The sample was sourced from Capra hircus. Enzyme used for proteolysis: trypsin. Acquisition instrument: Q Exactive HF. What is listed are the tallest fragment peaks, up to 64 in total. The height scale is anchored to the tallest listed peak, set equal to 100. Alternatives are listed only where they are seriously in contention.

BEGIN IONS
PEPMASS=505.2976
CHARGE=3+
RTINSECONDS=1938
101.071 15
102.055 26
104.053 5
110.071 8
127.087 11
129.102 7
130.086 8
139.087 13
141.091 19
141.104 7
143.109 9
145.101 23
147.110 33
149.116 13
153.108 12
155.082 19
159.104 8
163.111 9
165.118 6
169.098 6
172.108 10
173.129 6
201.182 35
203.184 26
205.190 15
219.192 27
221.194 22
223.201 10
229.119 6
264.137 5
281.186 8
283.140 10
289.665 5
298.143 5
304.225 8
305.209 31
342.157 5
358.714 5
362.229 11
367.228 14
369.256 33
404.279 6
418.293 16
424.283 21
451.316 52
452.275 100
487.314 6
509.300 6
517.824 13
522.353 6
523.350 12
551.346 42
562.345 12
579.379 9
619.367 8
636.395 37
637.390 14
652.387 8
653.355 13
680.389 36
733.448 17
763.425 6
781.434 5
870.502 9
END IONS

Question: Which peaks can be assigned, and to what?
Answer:
y1 +K(+304.21)	451.32
y2 +Q	579.38
y3 +G	636.40
y4 +P	733.45
y4²⁺	367.23
b1 +(+304.21)-F	452.28
b2 +V	551.35
b3 +E	680.39
b4 +T	781.43
y2-NH3	562.35
y3-NH3	619.37
y4-NH3²⁺	358.71
b4-H2O	763.43
a1	424.28
a2	523.35
a3	652.39
PGQ internal	283.14
immonium Q	101.07
immonium E	102.06
tag ion	305.21

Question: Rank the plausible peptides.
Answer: (+304.21)-FVETPGQK(+304.21)
ID confidence: very high, 99%
Competing matches: -

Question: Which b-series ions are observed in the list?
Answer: b1, b2, b3 and b4.

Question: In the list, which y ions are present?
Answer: y1, y2, y3 and y4.

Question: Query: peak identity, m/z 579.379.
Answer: The signal at m/z 579.379 corresponds to y2, namely the last 2 residues (QK), charge 1+.